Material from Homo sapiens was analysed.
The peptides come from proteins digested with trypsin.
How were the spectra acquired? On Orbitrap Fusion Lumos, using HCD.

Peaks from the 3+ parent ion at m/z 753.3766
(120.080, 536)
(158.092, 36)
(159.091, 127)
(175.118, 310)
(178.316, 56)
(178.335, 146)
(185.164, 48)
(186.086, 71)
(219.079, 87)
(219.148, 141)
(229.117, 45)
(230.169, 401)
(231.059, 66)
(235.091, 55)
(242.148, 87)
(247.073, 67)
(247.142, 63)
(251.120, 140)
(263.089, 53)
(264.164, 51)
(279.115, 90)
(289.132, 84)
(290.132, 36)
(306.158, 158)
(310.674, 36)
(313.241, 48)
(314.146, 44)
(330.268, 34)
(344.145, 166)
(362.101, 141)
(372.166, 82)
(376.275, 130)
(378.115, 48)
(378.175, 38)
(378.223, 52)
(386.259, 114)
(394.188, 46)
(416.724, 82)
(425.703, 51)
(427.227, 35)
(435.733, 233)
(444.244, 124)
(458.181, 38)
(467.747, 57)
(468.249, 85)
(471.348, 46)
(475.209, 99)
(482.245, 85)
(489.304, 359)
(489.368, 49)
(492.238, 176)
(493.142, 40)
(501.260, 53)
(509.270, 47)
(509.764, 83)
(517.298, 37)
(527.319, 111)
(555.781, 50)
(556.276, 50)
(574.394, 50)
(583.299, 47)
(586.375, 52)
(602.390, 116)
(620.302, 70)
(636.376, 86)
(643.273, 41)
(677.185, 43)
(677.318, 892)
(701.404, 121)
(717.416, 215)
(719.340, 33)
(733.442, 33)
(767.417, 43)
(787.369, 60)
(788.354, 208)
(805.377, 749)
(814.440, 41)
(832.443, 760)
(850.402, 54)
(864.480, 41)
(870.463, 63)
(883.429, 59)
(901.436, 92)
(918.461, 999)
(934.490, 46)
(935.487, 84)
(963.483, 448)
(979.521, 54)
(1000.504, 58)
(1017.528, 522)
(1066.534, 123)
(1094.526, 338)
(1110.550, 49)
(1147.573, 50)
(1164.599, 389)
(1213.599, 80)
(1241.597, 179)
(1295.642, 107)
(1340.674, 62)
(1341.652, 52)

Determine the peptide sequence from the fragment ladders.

Precursor neutral mass is 2257.108 Da (m/z 753.3766, charge state 3+).

The y-ion series, read from the C-terminus, with a start of 19.018 (water plus a proton):
y1 175.118: +156.100 = R
y2 306.158: +131.040 = M
y3 492.238: +186.080 = W
y4 620.302: +128.064 = Q
y5 677.318: +57.016 = G
y6 805.377: +128.059 = Q
y7 918.461: +113.084 = L/I
y8 1017.528: +99.067 = V
y9 1164.599: +147.071 = F
y10 1295.642: +131.043 = M
Whole peptide (MH+) minus the last y ion: 962.47 = a gap that this step does not resolve

b series read N-terminus first; origin at a proton (1.007):
b2 489.304: +488.297 = a mass that would fit K(+229.16) + M
b3 602.390: +113.086 = L/I
b4 717.416: +115.026 = D
b5 832.443: +115.027 = D
b6 963.483: +131.040 = M
b7 1094.526: +131.043 = M
b8 1241.597: +147.071 = F

Putting the steps together: {488.297}LDDMMFVLQGQWMR. This is not a full sequence. I and L are not distinguished.

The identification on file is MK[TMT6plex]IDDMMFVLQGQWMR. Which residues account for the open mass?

488.297: MK[TMT6plex], 488.298 by calculation
The whole peptide comes to 2257.108 Da, against 2257.108 measured.

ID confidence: secure
Peak annotations: y1 = 175.118 | y2 = 306.158 | y3 = 492.238 | y4 = 620.302 | y5 = 677.318 | y6 = 805.377 | y7 = 918.461 | y8 = 1017.528 | y8++ = 509.270 | y9 = 1164.599 | y10 = 1295.642 | b2 = 489.304 | b3 = 602.390 | b4 = 717.416 | b5 = 832.443 | b5++ = 416.724 | b6 = 963.483 | b6++ = 482.245 | b7 = 1094.526 | b8 = 1241.597 | y1-NH3 = 158.092 | y2-NH3 = 289.132 | y3-NH3 = 475.209 | y6-NH3 = 788.354 | y7-NH3 = 901.436 | y8-NH3 = 1000.504 | y9-NH3 = 1147.573 | b5-H2O = 814.440 | a3 = 574.394 | a6 = 935.487 | a7 = 1066.534 | a8 = 1213.599 | internal QG = 186.086 | internal DM-CO = 219.079 | internal FV-CO = 219.148 | internal ID = 229.117 | internal DD = 231.059 | internal MM-CO = 235.091 | internal LQ = 242.148 | internal DM = 247.073 | internal FV = 247.142 | internal MF-CO = 251.120 | internal MM = 263.089 | internal MF = 279.115 | internal QGQ = 314.146 | internal IDD = 344.145 | internal DDM = 362.101 | internal GQW = 372.166 | internal DMM = 378.115 | internal LQGQ = 427.227 | internal K[TMT6plex]I = 471.348 | internal DDMM = 493.142 | internal K[TMT6plex]ID = 586.375 | internal K[TMT6plex]IDD = 701.404 | immonium F = 120.080 | immonium W = 159.091 | cleaved tag = 230.169